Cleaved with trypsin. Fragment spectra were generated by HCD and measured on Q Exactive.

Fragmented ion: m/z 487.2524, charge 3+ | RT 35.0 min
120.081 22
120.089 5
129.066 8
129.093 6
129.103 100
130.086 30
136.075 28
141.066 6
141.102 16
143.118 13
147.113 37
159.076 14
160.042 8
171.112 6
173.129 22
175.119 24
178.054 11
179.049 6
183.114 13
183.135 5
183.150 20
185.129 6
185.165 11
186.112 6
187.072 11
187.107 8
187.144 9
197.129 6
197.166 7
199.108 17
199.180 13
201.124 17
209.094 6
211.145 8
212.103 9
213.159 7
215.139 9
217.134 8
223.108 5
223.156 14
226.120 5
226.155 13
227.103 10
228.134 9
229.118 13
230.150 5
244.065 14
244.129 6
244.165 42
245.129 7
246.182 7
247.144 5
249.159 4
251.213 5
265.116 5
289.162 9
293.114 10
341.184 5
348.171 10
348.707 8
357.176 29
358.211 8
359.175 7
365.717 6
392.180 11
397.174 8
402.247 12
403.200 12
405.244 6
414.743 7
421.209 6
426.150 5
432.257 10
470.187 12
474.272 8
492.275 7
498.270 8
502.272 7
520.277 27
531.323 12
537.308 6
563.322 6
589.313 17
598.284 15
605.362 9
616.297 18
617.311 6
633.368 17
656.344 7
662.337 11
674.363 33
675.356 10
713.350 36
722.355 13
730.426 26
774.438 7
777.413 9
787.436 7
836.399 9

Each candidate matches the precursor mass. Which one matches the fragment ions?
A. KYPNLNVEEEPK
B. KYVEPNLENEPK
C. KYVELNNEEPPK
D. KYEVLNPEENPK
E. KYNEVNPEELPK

Candidate D.

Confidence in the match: 0.99
Assignments: 129.103 is y1-H2O+, 130.086 is y1-NH3+, 136.075 is immonium Y, 147.113 is y1+, 226.155 is y2-H2O+, 244.129 is y4++, 244.165 is y2+, 341.184 is y3-NH3+, 348.171 is y6-H2O++, 357.176 is y6++, 358.211 is y3+, 392.180 is internal YEV, 403.200 is b3-H2O+, 421.209 is b3+, 470.187 is internal NPEE, 502.272 is b4-H2O+, 520.277 is b4+, 598.284 is y5-H2O+, 605.362 is a5+, 616.297 is y5+, 633.368 is b5+, 713.350 is y6+